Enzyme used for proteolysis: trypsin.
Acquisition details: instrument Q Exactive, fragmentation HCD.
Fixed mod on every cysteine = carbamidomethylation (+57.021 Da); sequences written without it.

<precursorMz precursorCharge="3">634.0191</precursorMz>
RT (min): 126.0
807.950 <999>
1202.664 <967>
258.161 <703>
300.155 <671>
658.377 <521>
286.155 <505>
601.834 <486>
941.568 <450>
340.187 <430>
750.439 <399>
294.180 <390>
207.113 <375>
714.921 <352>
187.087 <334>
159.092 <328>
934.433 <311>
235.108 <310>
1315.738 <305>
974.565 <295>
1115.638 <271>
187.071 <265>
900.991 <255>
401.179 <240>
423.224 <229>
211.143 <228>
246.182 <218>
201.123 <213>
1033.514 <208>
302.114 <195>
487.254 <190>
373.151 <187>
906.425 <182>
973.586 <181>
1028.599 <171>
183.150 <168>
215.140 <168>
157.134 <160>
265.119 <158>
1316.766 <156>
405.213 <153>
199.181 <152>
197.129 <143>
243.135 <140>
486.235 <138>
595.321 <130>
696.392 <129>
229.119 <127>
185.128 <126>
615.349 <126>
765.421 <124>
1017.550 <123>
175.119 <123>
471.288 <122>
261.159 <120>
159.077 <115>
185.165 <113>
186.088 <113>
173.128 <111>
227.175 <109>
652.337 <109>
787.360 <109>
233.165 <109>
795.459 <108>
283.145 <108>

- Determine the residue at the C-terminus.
  K, lysine.

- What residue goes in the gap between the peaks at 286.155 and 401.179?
  Spacing 115.024 -> aspartate (D), residue mass 115.027.

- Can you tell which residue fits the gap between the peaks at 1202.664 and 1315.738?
  The difference is 113.074, which corresponds to leucine or isoleucine (L/I), residue mass 113.084.

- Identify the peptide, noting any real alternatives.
  VWDALISSSPLKEEVVK (prob. 99%)

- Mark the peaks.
  y2 246.18
y3^2+ 173.13
y8 941.57
y8^2+ 471.29
y9 1028.60
y10 1115.64
y11 1202.66
y11^2+ 601.83
y12 1315.74
y12^2+ 658.38
y13^2+ 714.92
y14^2+ 750.44
y15^2+ 807.95
y16^2+ 900.99
b2 286.16
b3 401.18
a2 258.16
internal AL-CO 157.13
internal DA-CO 159.08
internal PL-CO 183.15
internal AL 185.13
internal DA 187.07
internal LI-CO 199.18
internal IS 201.12
internal PL 211.14
internal LI 227.18
internal EV 229.12
internal DAL 300.16
internal WD 302.11
internal WDA 373.15
internal WDAL 486.24
internal PLKEEV 696.39
immonium W 159.09

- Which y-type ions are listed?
  y2, y3, y8, y9, y10, y11, y12, y13, y14, y15 and y16.

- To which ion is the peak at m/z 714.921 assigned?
  Peak at m/z 714.921, assigned y13^2+: the last 13 residues (LISSSPLKEEVVK), charge 2+.

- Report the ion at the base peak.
  The annotation at m/z 807.950 is y15^2+, which stands for the last 15 residues (DALISSSPLKEEVVK), charge 2+.